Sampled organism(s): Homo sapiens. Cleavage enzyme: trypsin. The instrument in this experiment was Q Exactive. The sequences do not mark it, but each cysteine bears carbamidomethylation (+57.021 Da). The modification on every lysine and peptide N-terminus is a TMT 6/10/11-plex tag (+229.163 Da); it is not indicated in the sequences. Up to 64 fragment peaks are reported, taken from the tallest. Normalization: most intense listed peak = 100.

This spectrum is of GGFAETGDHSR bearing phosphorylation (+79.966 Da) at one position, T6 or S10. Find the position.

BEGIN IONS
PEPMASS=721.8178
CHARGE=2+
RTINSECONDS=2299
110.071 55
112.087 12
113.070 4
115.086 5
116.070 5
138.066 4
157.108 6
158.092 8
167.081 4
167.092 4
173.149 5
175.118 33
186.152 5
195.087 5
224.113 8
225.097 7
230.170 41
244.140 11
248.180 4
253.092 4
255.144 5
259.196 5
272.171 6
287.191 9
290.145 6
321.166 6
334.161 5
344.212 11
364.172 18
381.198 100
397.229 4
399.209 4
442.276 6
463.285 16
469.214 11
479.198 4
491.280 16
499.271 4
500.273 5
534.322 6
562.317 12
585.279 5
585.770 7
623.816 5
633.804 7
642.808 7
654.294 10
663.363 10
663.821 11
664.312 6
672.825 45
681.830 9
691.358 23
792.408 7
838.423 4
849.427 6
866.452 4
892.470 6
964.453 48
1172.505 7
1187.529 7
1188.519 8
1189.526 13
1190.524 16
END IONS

The modification lies on S10, hence GGFAETGDHS(ph)R. A modification at S10 accounts for b6 at 792.408, b7 at 849.427 and b8 at 964.453, whereas one at T6 does not.

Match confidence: 99%
Fragment matches:
  381.20 y3-H3PO4
  110.07 imm. H
  964.45 b8
  672.83 parent-H3PO4++
  230.17 tag ion
  175.12 y1
  691.36 b5
  491.28 b3
  463.29 a3
  112.09 imm. R-NH3
  562.32 b4
  344.21 b2
  244.14 y2-H3PO4
  654.29 y6-H3PO4
  663.36 a5
  287.19 b1
  158.09 y1-NH3
  225.10 internal DH-CO
  585.77 b10-H3PO4++
  792.41 b6
  849.43 b7
  157.11 y1-H2O
  534.32 a4
  259.20 a1
  253.09 internal DH